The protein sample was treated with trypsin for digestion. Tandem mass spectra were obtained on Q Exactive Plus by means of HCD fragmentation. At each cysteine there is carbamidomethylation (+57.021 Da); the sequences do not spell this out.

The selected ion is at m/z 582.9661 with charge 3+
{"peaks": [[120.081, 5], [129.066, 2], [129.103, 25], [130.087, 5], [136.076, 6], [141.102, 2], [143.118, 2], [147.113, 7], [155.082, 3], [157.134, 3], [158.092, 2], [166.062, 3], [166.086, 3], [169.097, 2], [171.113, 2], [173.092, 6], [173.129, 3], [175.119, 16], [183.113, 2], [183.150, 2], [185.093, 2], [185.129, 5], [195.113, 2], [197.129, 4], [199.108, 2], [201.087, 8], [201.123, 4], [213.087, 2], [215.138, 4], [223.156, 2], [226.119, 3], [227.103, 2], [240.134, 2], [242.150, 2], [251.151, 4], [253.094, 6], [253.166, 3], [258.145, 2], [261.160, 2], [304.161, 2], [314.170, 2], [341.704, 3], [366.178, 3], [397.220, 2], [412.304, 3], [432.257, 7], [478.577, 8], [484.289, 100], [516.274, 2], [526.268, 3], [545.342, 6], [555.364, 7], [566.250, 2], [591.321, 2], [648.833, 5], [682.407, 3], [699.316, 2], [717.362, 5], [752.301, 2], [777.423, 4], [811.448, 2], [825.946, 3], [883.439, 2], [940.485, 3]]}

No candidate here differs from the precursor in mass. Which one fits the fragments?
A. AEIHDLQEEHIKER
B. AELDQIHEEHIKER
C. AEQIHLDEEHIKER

A
b and y ions matched to peaks: 15 for A, 11 for B and 9 for C.

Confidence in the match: 99%
Peak labels:
  158.09 y1-17
  173.09 a2
  175.12 y1
  201.09 b2
  226.12 b4^2+
  304.16 y2
  314.17 b3
  341.70 y5^2+
  366.18 int(IHD)
  397.22 y6-18^2+
  432.26 y3
  478.58 y11^3+
  516.27 y12^3+
  526.27 y8-17^2+
  545.34 y4
  566.25 b5
  591.32 y9^2+
  648.83 y10^2+
  682.41 y5
  717.36 y11^2+
  811.45 y6
  940.49 y7